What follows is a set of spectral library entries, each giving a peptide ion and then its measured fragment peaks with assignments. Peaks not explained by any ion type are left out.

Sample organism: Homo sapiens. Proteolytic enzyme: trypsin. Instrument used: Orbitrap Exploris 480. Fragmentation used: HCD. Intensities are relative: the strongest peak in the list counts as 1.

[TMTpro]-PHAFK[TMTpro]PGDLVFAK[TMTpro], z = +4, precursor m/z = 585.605
757.433;0.13 [b(4)]
729.920;0.23 [b(8)++]
702.413;0.10 [int(K[TMTpro]PGD)]
669.426;0.52 [y(3)]
610.362;0.17 [b(3)]
595.371;0.42 [b(5)++]
539.326;0.19 [b(2)]
522.357;0.57 [y(2)]
486.950;0.24 [b(8)+++]
451.320;0.77 [y(1)]
397.250;0.48 [b(5)+++]
383.193;0.12 [int(PGDL)]
379.220;0.10 [b(4)++]
305.686;0.50 [b(3)++]
305.215;0.75 [whole tag]
270.167;0.90 [b(2)++]
270.109;0.55 [int(PGD)]
155.082;0.11 [int(PG)]
120.081;1.00 [immonium F]
110.071;0.46 [immonium H]
Match confidence: 99%

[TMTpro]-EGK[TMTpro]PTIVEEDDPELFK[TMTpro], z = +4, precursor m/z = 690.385
937.570;0.06 [y(5)]
923.583;0.08 [b(3)]
911.490;0.39 [b(11)++]
902.488;0.06 [b(11)-H2O++]
853.977;0.09 [b(10)++]
840.515;0.09 [y(4)]
822.504;0.07 [y(4)-H2O]
731.942;0.14 [b(8)++]
711.473;0.32 [y(3)]
667.421;0.39 [b(7)++]
617.886;0.53 [b(6)++]
598.388;0.97 [y(2)]
561.344;0.44 [b(5)++]
552.338;0.17 [b(5)-H2O++]
462.294;0.49 [b(3)++]
451.320;1.00 [y(1)]
434.257;0.12 [b(1)]
342.129;0.06 [int(DPE)]
340.187;0.09 [int(PEL)]
305.215;0.22 [whole tag]
229.118;0.06 [int(VE)]
227.103;0.60 [int(PE)]
213.088;0.08 [int(DP)]
199.108;0.37 [int(PT)]
120.081;0.46 [immonium F]
Match confidence: 99%

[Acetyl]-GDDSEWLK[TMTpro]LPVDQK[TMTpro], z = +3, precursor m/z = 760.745
890.525;0.45 [y(5)]
793.475;0.09 [y(4)]
732.474;0.23 [int(WLK[TMTpro])]
732.247;0.14 [b(6)]
694.405;0.28 [y(3)]
579.378;0.15 [y(2)]
562.353;0.10 [y(2)-NH3]
546.168;0.12 [b(5)]
528.158;0.42 [b(5)-H2O]
451.321;0.37 [y(1)]
417.125;0.25 [b(4)]
399.115;0.41 [b(4)-H2O]
330.094;0.36 [b(3)]
305.215;1.00 [whole tag]
215.067;0.30 [b(2)]
159.092;0.19 [immonium W]
Match confidence: 99%

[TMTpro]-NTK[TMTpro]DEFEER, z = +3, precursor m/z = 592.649
824.343;0.13 [y(6)]
709.316;0.73 [y(5)]
598.843;0.16 [b(5)++]
580.273;0.32 [y(4)]
419.258;0.25 [b(1)]
305.215;0.57 [whole tag]
304.162;0.70 [y(2)]
175.119;1.00 [y(1)]
158.093;0.18 [y(1)-NH3]
120.081;0.18 [immonium F]
112.087;0.14 [immonium R-NH3]
Match confidence: 99%

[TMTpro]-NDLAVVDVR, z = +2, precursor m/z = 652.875
1031.569;0.04 [b(7)]
886.501;0.02 [y(8)]
817.474;0.06 [b(5)]
771.472;0.12 [y(7)]
718.406;0.13 [b(4)]
658.388;0.02 [y(6)]
647.369;0.07 [b(3)]
534.285;0.13 [b(2)]
419.257;0.02 [b(1)]
389.214;0.03 [y(3)]
372.188;0.02 [y(3)-NH3]
305.215;0.03 [whole tag]
274.187;1.00 [y(2)]
257.161;0.07 [y(2)-NH3]
215.103;0.02 [int(VD)]
187.108;0.02 [int(VD-CO)]
175.119;0.25 [y(1)]
158.093;0.05 [y(1)-NH3]
112.087;0.02 [immonium R-NH3]
Match confidence: 99%